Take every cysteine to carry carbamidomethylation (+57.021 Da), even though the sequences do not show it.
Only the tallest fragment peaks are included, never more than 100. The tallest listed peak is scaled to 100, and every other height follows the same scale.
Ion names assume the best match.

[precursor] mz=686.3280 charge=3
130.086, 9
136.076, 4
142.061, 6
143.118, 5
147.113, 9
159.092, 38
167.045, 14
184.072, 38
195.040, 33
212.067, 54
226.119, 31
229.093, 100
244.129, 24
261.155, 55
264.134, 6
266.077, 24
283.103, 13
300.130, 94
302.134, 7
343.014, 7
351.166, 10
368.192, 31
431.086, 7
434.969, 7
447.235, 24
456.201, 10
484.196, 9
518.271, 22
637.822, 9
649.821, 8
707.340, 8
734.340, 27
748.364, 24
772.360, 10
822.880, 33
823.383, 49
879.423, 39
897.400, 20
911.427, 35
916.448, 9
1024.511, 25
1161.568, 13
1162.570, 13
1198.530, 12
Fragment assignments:
y1-NH3 130.086
imm Y 136.076
y1 147.113
imm W 159.092
b2-NH3 212.067
b2 229.093
y2-NH3 244.129
y2 261.155
b3-NH3 283.103
b3 300.130
TEA internal 302.134
y3 447.235
TMNH internal 484.196
y4 518.271
y10^2+ 649.821
y6 748.364
y12^2+ 772.360
y13^2+ 822.880
y13^2+ isotope 823.383
y14^2+ 879.423
y7 911.427
y8 1024.511
y9 1161.568
y9 isotope 1162.570
Possible peptides:
  NNAITMNHHLYTEAWNK, 99%
Modifications: none | Calculated mass: 2055.9585 Da | Share of listed intensity explained: 69% | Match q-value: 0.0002 | Source protein: Nebulin (Neb, A0A571BF58) | Neutral mass: 2055.962 Da

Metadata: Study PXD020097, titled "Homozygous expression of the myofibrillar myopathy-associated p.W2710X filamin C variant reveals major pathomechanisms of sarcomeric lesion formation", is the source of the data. Taxon: Mus musculus. Conditions of this sample: material: soleus muscle fiber sarcoplasm, laser-microdissected; extract: tryptic digest. The proteins had been digested by trypsin. The measurements were made on Q Exactive.